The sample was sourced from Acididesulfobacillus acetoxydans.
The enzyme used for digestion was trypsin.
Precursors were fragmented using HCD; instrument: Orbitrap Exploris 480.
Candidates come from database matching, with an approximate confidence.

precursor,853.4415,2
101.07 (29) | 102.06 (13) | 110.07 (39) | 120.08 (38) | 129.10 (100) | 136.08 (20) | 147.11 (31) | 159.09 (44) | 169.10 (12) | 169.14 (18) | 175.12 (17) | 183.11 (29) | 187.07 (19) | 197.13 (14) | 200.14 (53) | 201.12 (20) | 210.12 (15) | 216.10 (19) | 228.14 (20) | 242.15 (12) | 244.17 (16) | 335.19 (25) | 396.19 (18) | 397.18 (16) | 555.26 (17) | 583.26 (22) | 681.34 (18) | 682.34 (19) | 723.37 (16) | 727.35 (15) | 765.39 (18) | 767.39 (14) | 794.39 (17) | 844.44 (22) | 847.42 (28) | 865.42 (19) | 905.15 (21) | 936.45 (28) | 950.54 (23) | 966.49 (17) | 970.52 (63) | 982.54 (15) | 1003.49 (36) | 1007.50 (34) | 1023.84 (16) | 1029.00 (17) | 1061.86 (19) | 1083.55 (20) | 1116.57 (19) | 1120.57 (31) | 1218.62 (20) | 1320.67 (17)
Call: TEQNLLAAFAGESQAR
Confidence in the match: strong
PTMs: none; Theoretical neutral mass: 1704.8431 Da; Precursor mass error: +14.8 ppm; Intensity explained: 23%; Precursor neutral mass: 1704.868 Da; Stretches of unproven order: T1-L5, F9-G11, E12-A15
Peak labels: 175.12 y1, 865.42 y8, 936.45 y9, 1007.50 y10, 1120.57 y11, 1116.57 b11, 847.42 y8-H2O, 794.39 y15-NH3(2+), 682.34 b6-NH3, 101.07 immonium Q, 102.06 immonium E, 120.08 immonium F